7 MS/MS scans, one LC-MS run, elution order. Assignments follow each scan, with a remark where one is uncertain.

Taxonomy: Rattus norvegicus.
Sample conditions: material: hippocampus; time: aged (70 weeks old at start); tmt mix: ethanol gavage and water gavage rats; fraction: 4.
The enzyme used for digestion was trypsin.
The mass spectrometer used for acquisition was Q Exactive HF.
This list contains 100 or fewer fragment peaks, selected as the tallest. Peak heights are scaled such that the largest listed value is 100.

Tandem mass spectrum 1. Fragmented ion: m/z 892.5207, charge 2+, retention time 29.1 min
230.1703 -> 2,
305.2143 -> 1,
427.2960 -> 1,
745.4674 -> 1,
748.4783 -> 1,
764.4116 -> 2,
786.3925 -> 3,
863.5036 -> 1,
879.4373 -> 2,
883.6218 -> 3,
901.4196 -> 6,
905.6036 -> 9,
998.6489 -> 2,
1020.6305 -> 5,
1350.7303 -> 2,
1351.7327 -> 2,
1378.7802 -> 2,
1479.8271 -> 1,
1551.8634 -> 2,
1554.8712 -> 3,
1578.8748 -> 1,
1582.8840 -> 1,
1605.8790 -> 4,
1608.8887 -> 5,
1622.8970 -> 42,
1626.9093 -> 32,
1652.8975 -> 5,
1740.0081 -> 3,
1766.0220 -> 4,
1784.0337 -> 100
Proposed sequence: [TMTpro]-TATADDK[TMTpro]K[TMTpro], carrying a sodium ion in place of a proton (+21.982 Da) at an undetermined site
Estimated confidence: toss-up
Peak annotations: 883.62 y2; 1020.63 y3; 1378.78 y7; 764.41 b5; 901.42 b6; 1784.03 prec; 305.21 cleaved tag

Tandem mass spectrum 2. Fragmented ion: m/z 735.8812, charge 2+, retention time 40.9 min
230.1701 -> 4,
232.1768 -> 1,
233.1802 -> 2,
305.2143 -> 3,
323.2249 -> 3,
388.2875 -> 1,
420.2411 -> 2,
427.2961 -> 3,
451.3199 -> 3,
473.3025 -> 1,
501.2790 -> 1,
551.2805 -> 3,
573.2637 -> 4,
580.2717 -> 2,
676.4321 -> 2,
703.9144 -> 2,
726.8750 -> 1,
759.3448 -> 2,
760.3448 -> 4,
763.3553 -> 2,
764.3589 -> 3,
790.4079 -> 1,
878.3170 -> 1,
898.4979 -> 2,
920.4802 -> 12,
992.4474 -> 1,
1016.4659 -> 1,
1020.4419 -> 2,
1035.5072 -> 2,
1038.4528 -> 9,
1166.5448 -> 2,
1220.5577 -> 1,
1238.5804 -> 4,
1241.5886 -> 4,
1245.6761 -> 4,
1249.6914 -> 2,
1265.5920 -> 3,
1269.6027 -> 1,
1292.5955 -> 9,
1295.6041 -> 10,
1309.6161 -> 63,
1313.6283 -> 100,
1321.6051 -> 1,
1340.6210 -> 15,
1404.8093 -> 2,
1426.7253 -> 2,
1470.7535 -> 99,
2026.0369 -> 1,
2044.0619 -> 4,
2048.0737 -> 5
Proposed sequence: [TMTpro]-MDSQMTK[TMTpro] + a sodium ion in place of a proton (+21.982 Da) (site open)
Estimated confidence: long shot
Peak annotations: 451.32 y1; 898.50 y5; 1035.51 y6; 573.26 b2; 1020.44 b6; 992.45 a6; 726.88 prec-H2O^2; 1470.75 prec; 305.21 cleaved tag

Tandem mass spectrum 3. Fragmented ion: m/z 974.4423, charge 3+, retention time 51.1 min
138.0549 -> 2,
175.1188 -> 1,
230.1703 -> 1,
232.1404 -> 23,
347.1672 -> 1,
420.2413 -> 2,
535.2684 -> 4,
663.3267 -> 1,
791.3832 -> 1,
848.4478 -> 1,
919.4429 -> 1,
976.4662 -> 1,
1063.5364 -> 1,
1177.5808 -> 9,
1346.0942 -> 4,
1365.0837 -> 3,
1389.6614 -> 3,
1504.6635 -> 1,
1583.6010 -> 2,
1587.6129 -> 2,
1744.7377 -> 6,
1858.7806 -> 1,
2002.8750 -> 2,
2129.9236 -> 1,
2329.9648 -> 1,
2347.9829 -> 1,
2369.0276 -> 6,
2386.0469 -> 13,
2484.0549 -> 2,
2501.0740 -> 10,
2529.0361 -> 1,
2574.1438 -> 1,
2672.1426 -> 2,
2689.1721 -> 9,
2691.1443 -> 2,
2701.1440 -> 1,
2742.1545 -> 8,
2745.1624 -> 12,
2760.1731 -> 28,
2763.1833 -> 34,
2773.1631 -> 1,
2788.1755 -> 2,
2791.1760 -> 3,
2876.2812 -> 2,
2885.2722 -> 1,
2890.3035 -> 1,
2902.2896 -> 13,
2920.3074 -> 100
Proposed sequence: [TMTpro]-DDQQQGASMGTSPDNSQTSSLIDGR with a sodium ion in place of a proton (+21.982 Da) (unlocalised)
Estimated confidence: very likely
Peak annotations: 175.12 y1; 232.14 y2; 347.17 y3; 848.45 y8; 1063.54 y10; 1177.58 y11; 2002.88 y20; 420.24 b1; 535.27 b2; 663.33 b3; 791.38 b4; 919.44 b5; 976.47 b6; 1744.74 b14; 1858.78 b15; 2369.03 y23-H2O; 2484.05 y24-H2O

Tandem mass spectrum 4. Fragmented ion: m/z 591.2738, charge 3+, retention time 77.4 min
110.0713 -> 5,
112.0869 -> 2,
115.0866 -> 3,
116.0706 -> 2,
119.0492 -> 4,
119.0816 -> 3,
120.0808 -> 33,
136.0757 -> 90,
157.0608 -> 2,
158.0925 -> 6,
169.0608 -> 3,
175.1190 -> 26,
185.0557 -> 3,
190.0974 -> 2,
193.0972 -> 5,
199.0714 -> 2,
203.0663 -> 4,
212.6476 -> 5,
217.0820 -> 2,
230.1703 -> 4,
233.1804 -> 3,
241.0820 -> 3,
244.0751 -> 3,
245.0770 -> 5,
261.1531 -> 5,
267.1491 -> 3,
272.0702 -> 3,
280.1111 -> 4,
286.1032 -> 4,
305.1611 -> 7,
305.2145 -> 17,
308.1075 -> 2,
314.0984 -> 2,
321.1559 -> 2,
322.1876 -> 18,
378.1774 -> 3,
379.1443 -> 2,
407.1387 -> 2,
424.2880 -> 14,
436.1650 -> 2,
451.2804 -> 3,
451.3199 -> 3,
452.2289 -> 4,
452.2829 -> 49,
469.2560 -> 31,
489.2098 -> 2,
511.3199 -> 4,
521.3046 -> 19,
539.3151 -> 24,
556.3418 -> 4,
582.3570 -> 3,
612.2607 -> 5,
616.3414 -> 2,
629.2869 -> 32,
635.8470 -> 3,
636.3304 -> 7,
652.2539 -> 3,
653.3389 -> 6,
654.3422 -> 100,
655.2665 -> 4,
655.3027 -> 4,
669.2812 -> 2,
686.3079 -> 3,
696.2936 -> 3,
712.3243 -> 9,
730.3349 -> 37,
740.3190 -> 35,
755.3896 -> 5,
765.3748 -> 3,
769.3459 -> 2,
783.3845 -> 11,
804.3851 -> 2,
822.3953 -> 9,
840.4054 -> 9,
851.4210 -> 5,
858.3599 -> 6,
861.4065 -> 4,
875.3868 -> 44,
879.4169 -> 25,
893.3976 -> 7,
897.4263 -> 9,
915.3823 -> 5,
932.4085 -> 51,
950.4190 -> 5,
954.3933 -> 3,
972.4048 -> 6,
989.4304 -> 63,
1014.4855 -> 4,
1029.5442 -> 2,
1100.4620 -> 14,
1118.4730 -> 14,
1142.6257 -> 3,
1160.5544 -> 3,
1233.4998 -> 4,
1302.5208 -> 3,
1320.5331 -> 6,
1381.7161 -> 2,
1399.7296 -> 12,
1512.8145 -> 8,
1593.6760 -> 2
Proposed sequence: [TMTpro]-FSDEGGYT[Dehydrated]C[Carbamidomethyl]FFR
Estimated confidence: long shot
Peak annotations: 175.12 y1; 322.19 y2; 469.26 y3; 629.29 y4; 712.32 y5; 875.39 y6; 932.41 y7; 989.43 y8; 1118.47 y9; 1233.50 y10; 1320.53 y11; 452.28 b1; 539.32 b2; 654.34 b3; 783.38 b4; 840.41 b5; 897.43 b6; 158.09 y1-NH3; 305.16 y2-NH3; 452.23 y3-NH3; 612.26 y4-NH3; 858.36 y6-NH3; 915.38 y7-NH3; 972.40 y8-NH3; 1100.46 y9-H2O; 1302.52 y11-H2O; 652.25 y11-NH3^2; 521.30 b2-H2O; 636.33 b3-H2O; 765.37 b4-H2O; 822.40 b5-H2O; 879.42 b6-H2O; 424.29 a1; 511.32 a2; 755.39 a4; 185.06 internal SD-H2O; 203.07 internal SD; 217.08 internal DE-CO; 244.08 internal T[Dehydrated]C[Carbamidomethyl]; 245.08 internal DE; 280.11 internal C[Carbamidomethyl]F-CO; 308.11 internal C[Carbamidomethyl]F; 407.14 internal YT[Dehydrated]C[Carbamidomethyl]; 112.09 imm(R-NH3); 120.08 imm(F); 136.08 imm(Y); 305.21 cleaved tag

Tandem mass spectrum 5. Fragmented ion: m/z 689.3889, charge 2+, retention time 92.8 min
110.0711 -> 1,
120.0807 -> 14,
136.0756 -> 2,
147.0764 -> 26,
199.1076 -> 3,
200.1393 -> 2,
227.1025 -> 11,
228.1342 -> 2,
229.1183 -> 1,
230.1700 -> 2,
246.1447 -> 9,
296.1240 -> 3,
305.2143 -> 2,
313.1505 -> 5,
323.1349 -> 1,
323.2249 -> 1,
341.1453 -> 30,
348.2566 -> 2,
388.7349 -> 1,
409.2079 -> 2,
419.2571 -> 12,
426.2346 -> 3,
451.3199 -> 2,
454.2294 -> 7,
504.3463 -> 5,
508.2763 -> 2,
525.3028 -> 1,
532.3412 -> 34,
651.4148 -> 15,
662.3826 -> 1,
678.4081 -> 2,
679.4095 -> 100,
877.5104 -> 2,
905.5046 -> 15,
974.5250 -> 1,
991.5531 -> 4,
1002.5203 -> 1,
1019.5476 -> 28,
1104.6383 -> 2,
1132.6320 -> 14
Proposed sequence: [TMTpro]-NLFPENLVQ
Estimated confidence: near certain
Modifications: a TMTpro tag on the N-terminus
Formula: C57[13C]7H101N13[15N]2O18
Peptide ends: one end was not made by the enzyme
Peak annotations: 147.08 y1; 246.14 y2; 419.26 b1; 532.34 b2; 679.41 b3; 905.50 b5; 1019.55 b6; 1132.63 b7; 228.13 y2-H2O; 229.12 y2-NH3; 662.38 b3-NH3; 1002.52 b6-NH3; 504.35 a2; 651.41 a3; 877.51 a5; 991.55 a6; 1104.64 a7; 199.11 internal PE-CO; 227.10 internal PE; 323.13 internal PEN-H2O; 341.15 internal PEN; 454.23 internal PENL; 120.08 imm(F); 305.21 cleaved tag

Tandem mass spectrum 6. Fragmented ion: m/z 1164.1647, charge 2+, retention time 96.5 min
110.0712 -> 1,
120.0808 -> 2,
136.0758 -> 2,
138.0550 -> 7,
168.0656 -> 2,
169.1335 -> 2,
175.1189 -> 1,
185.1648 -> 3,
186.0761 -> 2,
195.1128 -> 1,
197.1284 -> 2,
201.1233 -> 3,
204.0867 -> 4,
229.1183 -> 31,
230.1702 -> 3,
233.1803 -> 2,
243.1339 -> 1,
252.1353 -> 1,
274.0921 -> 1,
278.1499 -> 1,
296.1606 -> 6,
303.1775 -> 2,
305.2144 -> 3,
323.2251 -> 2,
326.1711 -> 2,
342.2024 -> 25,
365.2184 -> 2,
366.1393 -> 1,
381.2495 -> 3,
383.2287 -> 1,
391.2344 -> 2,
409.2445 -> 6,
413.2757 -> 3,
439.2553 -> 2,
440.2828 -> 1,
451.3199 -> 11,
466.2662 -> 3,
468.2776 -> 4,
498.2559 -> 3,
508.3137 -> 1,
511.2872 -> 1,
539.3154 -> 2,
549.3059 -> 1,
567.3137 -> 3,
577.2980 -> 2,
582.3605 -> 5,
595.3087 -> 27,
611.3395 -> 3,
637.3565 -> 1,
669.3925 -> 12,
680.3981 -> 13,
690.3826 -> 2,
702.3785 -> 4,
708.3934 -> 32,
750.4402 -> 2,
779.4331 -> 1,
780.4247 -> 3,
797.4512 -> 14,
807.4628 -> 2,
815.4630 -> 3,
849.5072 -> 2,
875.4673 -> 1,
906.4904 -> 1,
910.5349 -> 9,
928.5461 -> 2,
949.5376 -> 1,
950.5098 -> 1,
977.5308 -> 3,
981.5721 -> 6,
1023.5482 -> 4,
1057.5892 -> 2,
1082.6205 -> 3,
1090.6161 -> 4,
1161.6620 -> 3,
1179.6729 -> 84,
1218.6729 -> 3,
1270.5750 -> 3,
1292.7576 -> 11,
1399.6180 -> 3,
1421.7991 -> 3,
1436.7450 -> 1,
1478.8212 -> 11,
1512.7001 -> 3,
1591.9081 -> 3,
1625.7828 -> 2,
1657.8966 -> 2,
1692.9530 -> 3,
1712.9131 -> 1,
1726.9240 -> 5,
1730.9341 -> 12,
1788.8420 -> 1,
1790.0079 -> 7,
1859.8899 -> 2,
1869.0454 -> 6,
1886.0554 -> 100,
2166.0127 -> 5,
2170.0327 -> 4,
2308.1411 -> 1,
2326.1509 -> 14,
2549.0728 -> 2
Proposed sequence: VELVPPTLGEIPTAIQSMK[TMTpro]
Estimated confidence: near certain
Modifications: a TMTpro tag on K19
Formula: C99[13C]7H180N22[15N]2O31S
Peak annotations: 451.32 y1; 582.36 y2; 669.39 y3; 797.45 y4; 910.53 y5; 981.57 y6; 1082.62 y7; 1179.67 y8; 1292.76 y9; 1421.80 y10; 1478.82 y11; 1591.91 y12; 1692.95 y13; 1790.01 y14; 229.12 b2; 342.20 b3; 849.51 b8; 779.43 y4-H2O; 780.42 y4-NH3; 1161.66 y8-H2O; 1869.05 y15-H2O; 201.12 a2; 169.13 internal VP-CO; 195.11 internal PP; 197.13 internal VP; 243.13 internal EL; 278.15 internal PPT-H2O; 296.16 internal PPT; 383.23 internal IPTA; 409.24 internal PPTL; 439.26 internal ELVP; 466.27 internal PPTLG; 498.26 internal PTLGE; 511.29 internal PTAIQ; 595.31 internal PPTLGE; 611.34 internal PTLGEI; 305.21 cleaved tag

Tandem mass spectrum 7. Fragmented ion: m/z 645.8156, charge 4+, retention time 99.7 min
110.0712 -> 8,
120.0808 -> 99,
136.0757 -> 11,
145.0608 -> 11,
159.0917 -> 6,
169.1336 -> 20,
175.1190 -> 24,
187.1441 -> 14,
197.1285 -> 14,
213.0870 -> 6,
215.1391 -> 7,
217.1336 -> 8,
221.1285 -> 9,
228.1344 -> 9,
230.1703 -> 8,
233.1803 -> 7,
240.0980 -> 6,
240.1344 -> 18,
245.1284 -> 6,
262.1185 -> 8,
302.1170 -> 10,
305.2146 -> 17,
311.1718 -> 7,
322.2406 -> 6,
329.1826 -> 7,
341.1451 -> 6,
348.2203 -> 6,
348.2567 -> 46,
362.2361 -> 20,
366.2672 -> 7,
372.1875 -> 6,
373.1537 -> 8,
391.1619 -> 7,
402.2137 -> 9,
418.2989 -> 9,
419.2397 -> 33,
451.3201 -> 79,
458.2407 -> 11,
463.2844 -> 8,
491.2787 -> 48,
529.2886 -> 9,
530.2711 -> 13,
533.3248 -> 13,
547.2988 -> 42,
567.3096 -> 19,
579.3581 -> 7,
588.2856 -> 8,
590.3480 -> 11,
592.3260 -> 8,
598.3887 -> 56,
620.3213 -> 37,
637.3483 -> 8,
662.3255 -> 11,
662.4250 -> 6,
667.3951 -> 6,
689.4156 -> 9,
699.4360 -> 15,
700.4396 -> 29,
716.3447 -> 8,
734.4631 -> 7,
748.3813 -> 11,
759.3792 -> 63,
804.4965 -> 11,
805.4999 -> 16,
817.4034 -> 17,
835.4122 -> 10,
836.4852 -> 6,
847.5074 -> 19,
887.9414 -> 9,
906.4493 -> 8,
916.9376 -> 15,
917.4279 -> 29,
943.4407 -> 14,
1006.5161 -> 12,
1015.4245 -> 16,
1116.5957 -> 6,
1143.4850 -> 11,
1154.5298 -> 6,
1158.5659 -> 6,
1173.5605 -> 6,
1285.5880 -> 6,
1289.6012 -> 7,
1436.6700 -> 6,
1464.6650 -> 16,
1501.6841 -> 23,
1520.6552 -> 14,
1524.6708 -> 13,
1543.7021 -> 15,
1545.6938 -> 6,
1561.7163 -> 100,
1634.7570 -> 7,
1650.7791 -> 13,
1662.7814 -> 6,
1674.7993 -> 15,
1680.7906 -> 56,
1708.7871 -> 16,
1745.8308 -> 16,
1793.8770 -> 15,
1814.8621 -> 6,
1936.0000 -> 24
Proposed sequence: unknown